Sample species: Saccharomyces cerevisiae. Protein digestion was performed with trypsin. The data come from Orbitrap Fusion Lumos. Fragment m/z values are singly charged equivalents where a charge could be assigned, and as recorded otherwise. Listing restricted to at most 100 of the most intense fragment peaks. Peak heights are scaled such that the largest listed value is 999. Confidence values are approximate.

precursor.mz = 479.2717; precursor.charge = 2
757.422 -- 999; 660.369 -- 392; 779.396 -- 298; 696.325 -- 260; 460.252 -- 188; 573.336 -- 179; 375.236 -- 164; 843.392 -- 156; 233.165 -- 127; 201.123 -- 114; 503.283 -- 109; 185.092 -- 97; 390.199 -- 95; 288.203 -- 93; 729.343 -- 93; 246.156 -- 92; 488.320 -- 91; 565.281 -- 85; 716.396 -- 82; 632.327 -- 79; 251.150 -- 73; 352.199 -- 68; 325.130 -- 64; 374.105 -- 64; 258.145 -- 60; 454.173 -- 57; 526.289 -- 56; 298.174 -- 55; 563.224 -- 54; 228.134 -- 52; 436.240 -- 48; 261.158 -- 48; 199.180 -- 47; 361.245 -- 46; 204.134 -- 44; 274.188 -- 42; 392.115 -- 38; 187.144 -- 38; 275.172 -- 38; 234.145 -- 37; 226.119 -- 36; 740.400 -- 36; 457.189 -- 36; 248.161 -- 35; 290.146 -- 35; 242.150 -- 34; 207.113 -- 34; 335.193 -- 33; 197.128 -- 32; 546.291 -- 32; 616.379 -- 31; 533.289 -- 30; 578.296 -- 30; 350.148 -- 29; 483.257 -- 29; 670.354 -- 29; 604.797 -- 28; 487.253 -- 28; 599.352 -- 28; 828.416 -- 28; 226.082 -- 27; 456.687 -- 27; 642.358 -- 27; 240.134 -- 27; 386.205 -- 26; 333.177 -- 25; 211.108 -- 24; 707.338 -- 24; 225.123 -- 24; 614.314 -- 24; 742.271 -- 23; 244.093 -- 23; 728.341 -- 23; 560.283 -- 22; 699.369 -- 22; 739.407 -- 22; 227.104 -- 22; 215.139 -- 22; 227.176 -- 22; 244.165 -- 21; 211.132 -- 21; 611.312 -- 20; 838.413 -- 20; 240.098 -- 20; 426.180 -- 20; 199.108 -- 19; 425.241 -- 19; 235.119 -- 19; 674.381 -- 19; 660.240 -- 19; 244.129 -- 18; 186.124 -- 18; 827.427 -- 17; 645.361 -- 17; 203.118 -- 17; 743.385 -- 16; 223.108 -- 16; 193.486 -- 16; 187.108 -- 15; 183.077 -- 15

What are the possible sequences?
SLPSLGQQK
Confidence: 99%

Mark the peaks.
757.422: y_7, 660.369: y_6, 460.252: y_4, 573.336: y_5, 201.123: b_2, 258.145: y_2-NH3, 298.174: b_3, 275.172: y_2, 740.400: y_7-NH3, 483.257: int PSLGQ, 642.358: y_6-H2O, 386.205: y_3-NH3, 739.407: y_7-H2O, 611.312: int PSLGQQ

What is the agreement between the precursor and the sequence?
Error -0.3 ppm vs. calculated m/z 479.2718.

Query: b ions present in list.
b2 and b3.

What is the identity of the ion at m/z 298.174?
The ion b_3 accounts for m/z 298.174: the first 3 residues (SLP), charge 1+.